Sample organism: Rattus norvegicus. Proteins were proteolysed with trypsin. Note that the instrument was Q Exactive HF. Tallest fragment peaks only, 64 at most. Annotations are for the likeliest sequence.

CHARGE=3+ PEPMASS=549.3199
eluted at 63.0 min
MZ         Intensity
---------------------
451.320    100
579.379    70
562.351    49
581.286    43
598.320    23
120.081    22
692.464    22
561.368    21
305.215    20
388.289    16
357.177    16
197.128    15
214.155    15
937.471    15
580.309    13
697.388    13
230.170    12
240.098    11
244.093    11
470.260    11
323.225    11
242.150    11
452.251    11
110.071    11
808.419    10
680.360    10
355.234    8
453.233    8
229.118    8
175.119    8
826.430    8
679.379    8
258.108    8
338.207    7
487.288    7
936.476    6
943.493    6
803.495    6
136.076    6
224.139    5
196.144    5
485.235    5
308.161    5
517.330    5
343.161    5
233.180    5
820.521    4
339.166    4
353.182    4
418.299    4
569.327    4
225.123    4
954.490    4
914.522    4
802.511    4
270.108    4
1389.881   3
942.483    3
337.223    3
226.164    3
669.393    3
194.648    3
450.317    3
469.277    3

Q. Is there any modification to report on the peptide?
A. Affirmative: a TMTpro tag on K11.

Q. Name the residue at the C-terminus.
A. Lysine, symbol K.

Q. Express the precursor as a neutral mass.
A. 1644.938 Da, calculated as (m/z − 1.00728) × 3.

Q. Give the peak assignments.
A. 214.155 (a(2)); 224.139 (b(2)-H2O); 225.123 (b(2)-NH3); 226.164 (y(1)++); 229.118 (internal-VE); 240.098 (internal-EQ-H2O); 242.150 (b(2)); 258.108 (internal-EQ); 305.215 (intact tag); 339.166 (internal-VEQ-H2O); 357.177 (internal-VEQ); 451.320 (y(1)); 452.251 (b(4)-H2O); 453.233 (b(4)-NH3); 470.260 (b(4)); 485.235 (internal-QVEQ); 561.368 (y(2)-H2O); 562.351 (y(2)-NH3); 579.379 (y(2)); 580.309 (b(5)-H2O); 598.320 (b(5)); 669.393 (a(6)); 679.379 (b(6)-H2O); 680.360 (b(6)-NH3); 692.464 (y(3)); 697.388 (b(6)); 802.511 (y(4)-H2O); 803.495 (y(4)-NH3); 808.419 (b(7)-H2O); 820.521 (y(4)); 826.430 (b(7)); 936.476 (b(8)-H2O); 937.471 (b(8)-NH3); 954.490 (b(8))

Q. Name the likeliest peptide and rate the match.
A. QLVEQVEQIQK(tmtpro) (high)